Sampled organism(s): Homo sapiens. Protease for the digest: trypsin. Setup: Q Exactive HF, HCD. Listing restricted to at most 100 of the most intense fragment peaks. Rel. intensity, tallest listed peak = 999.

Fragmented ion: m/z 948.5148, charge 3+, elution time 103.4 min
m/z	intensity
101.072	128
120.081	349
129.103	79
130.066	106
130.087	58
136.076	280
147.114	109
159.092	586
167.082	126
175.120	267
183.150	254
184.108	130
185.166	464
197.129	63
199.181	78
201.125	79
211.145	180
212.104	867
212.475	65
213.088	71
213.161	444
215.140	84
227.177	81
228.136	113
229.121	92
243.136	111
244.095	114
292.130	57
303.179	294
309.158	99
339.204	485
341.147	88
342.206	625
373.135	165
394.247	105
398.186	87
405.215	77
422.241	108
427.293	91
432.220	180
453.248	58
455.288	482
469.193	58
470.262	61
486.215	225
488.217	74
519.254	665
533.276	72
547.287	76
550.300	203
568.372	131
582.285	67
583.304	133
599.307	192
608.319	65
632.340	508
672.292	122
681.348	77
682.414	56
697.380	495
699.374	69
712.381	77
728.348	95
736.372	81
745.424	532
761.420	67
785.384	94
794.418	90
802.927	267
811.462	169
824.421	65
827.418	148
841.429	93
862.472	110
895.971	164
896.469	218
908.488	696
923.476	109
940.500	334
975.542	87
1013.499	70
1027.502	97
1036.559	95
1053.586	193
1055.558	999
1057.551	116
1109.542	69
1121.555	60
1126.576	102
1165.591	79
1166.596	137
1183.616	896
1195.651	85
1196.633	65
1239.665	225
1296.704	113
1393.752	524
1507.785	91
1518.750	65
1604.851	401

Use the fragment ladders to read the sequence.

The precursor has m/z 948.5148 and charge 3+, which gives a neutral mass of 2842.523 Da.

Reading the y ions from the C-terminus, with water plus a proton (19.018) as the start:
y1 175.120: +156.102 = R
y? 303.179: +128.059 = a gap (could be Q, or A + G, in either order)
y? 432.220: +129.041 = E
y? 519.254: +87.034 = S
y? 632.340: +113.086 = L/I
y? 745.424: +113.084 = L/I
y? 908.488: +163.064 = Y
y? 1055.558: +147.070 = F
y? 1183.616: +128.058 = Q
y? 1296.704: +113.088 = L/I
y? 1393.752: +97.048 = P
y? 1507.785: +114.033 = N
y? 1604.851: +97.066 = P
MH+ minus the last y ion: 1238.68 = unidentified residues

b-ion ladder, read starting at the N-terminus, from a single proton (1.007):
b2 213.161: +212.154 = a gap (could be L/I + V, in either order)
b3 342.206: +129.045 = E
b4 455.288: +113.082 = L/I
b5 568.372: +113.084 = L/I
b6 682.414: +114.042 = N
b7 811.462: +129.048 = E
b8 940.500: +129.038 = E
b9 1053.586: +113.086 = L/I
b10 1239.665: +186.079 = W

From these steps alone: <212.154>ELLNEELWPNPLQFYLLSE<128.059>R. Mass does not tell L from I, so L stands for either.

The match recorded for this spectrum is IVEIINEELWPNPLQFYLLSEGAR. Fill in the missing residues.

212.154: IV, 212.152 by calculation
128.059: GA, 128.059 by calculation
Whole peptide: calculated 2842.491 Da, measured 2842.523.

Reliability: 99%
Assigned peaks:
| m/z | ion |
|---|---|
| 175.120 | y1+ |
| 303.179 | y3+ |
| 432.220 | y4+ |
| 519.254 | y5+ |
| 632.340 | y6+ |
| 745.424 | y7+ |
| 908.488 | y8+ |
| 1055.558 | y9+ |
| 1183.616 | y10+ |
| 1296.704 | y11+ |
| 1393.752 | y12+ |
| 697.380 | y12++ |
| 1507.785 | y13+ |
| 1604.851 | y14+ |
| 802.927 | y14++ |
| 895.971 | y15++ |
| 213.161 | b2+ |
| 342.206 | b3+ |
| 455.288 | b4+ |
| 568.372 | b5+ |
| 682.414 | b6+ |
| 811.462 | b7+ |
| 940.500 | b8+ |
| 1053.586 | b9+ |
| 1239.665 | b10+ |
| 1166.596 | y10-NH3+ |
| 583.304 | y10-H2O++ |
| 923.476 | b8-NH3+ |
| 1036.559 | b9-NH3+ |
| 185.166 | a2+ |
| 427.293 | a4+ |
| 183.150 | int PL-CO |
| 184.108 | int PN-CO |
| 199.181 | int II-CO |
| 201.125 | int LS |
| 211.145 | int PL |
| 212.104 | int PN |
| 215.140 | int EI-CO |
| 227.177 | int II |
| 228.136 | int IN |
| 229.121 | int VE |
| 243.136 | int EI |
| 244.095 | int NE |
| 309.158 | int PNP |
| 339.204 | int PLQ |
| 373.135 | int NEE |
| 398.186 | int WPN |
| 422.241 | int PNPL |
| 453.248 | int NPLQ |
| 470.262 | int EIIN |
| 550.300 | int PNPLQ |
| 101.072 | immonium Q |
| 120.081 | immonium F |
| 136.076 | immonium Y |
| 159.092 | immonium W |
| 896.469 | y15++ isotope |